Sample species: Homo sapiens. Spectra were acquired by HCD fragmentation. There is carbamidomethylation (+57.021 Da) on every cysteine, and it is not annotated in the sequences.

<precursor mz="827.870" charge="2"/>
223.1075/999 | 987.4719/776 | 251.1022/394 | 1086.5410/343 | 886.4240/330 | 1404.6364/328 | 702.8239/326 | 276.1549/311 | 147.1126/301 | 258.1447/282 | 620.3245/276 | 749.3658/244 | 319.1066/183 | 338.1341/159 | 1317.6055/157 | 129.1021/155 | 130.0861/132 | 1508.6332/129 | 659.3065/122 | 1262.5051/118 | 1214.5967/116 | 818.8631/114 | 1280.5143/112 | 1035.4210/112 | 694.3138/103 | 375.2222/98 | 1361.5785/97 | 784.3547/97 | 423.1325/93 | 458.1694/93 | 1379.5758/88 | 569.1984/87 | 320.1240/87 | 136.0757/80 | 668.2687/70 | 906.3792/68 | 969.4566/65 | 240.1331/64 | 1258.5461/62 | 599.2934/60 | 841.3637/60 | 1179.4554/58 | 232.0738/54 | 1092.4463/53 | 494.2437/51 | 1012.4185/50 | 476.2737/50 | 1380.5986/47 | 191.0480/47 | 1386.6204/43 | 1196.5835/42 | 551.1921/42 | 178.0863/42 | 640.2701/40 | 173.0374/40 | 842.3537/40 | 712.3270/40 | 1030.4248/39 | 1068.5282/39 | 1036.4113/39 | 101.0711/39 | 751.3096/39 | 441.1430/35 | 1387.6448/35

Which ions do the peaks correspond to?
  147.1126 y1
  276.1549 y2
  375.2222 y3
  476.2737 y4
  620.3245 y6
  749.3658 y7
  886.4240 y8
  1404.6364 y12
  702.8239 y12++
  251.1022 b2
  1035.4210 b8
  1179.4554 b10
  1280.5143 b11
  1379.5758 b12
  1508.6332 b13
  129.1021 y1-H2O
  130.0861 y1-NH3
  258.1447 y2-H2O
  1386.6204 y12-H2O
  694.3138 y12-NH3++
  1262.5051 b11-H2O
  1361.5785 b12-H2O
  223.1075 a2
  818.8631 parent-H2O++
  101.0711 immonium Q
  136.0757 immonium Y

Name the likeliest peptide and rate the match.
1. YSCQVMHEGSTVEK	0.90

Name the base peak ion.
m/z 223.1075 represents a2, namely the first 2 residues (YS), charge 1+, minus CO.

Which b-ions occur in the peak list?
b2, b8, b10, b11, b12 and b13.

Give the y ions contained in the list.
y1, y2, y3, y4, y6, y7, y8 and y12.